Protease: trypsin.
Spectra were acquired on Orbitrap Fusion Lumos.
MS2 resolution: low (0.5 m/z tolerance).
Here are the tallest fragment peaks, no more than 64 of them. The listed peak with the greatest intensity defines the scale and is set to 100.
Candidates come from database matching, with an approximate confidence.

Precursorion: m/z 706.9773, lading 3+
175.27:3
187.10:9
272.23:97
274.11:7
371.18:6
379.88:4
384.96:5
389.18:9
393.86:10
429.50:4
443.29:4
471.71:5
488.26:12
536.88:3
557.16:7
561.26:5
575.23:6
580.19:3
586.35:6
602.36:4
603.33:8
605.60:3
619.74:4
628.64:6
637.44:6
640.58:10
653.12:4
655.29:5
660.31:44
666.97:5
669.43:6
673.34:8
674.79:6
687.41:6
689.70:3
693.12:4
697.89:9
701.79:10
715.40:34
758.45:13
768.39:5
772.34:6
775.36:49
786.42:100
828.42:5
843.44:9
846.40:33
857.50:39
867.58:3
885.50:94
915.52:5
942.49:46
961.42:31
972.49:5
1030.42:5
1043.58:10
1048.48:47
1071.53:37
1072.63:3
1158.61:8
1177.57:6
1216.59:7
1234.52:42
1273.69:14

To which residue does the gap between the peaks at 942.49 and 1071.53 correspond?
It works out to 129.04, which fits glutamate (E) (residue mass 129.04).

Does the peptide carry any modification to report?
No, there is none to report.

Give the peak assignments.
175.27 y1 | 272.23 y2 | 393.86 b8^2 | 443.29 b9^2 | 471.71 b10^2 | 488.26 y4 | 586.35 b6 | 603.33 y5 | 637.44 b13^2 | 660.31 y6 | 687.41 a7 | 715.40 b7 | 758.45 a8 or y15-H2O^2 | 768.39 b8-H2O | 775.36 y7 | 786.42 b8 | 828.42 y8-H2O | 846.40 y8 | 857.50 a9 | 885.50 b9 | 915.52 b19-H2O^2 | 942.49 b10 | 961.42 y9 | 1030.42 y10-H2O | 1043.58 a11 | 1048.48 y10 | 1071.53 b11 | 1072.63 b11 13C | 1158.61 b12 | 1177.57 y11 | 1234.52 y12 | 1273.69 b13

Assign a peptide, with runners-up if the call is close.
LDRGGSEAVGESDADGDTDPR
Probability: 99%

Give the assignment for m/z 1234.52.
Peak m/z 1234.52 -> y12: the last 12 residues (GESDADGDTDPR), charge 1+.

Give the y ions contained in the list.
y1, y2, y4, y5, y6, y7, y8, y9, y10, y11 and y12.